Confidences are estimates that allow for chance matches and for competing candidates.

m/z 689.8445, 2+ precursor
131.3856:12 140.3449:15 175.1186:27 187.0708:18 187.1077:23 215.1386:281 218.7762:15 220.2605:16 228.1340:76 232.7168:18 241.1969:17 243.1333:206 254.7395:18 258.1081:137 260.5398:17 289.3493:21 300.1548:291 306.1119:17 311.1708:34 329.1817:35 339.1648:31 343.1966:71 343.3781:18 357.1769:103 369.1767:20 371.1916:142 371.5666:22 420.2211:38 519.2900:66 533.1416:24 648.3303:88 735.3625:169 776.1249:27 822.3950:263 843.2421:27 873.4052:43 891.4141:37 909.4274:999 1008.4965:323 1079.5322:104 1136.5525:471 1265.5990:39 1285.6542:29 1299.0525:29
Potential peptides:
1) IEGAVSSSEVSSAR	0.99
Chemical formula: C55H95N17O24
Precursor mass error: +0.6 ppm
Intensity explained: 89%
Backbone bonds with an ion: 11 of 13
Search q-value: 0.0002
Protein match: Ribose-5-phosphate isomerase A (rpiA, A0A2K8U254)
Protein's organism: Candidatus Thiodictyon
Precursor neutral mass: 1377.674 Da
Residues whose order the peaks leave open: S11-A13
Peak identities:
- y1, 175.1186
- int. EG, 187.0708
- int. VS, 187.1077
- a2, 215.1386
- int. GAV, 228.1340
- b2, 243.1333
- int. EGA, 258.1081
- b3, 300.1548
- a4, 343.1966
- int. EGAV, 357.1769
- b4, 371.1916
- y4, 420.2211
- y5, 519.2900
- y6, 648.3303
- y7, 735.3625
- y8, 822.3950
- y9-18, 891.4141
- y9, 909.4274
- y10, 1008.4965
- y11, 1079.5322
- y12, 1136.5525
- y13, 1265.5990

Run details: organism=Candidatus Thiodictyon syntrophicum str. Cad16. Conditions of this sample: strain: Cad16T; genome: GCA_002813775.1; material: cells from in situ dialysis bag culture; medium: autotrophic Pfennig's medium II; setting: Lake Cadagno chemocline, in situ. The digestion used trypsin. Instrument = Q Exactive; fragmentation = HCD.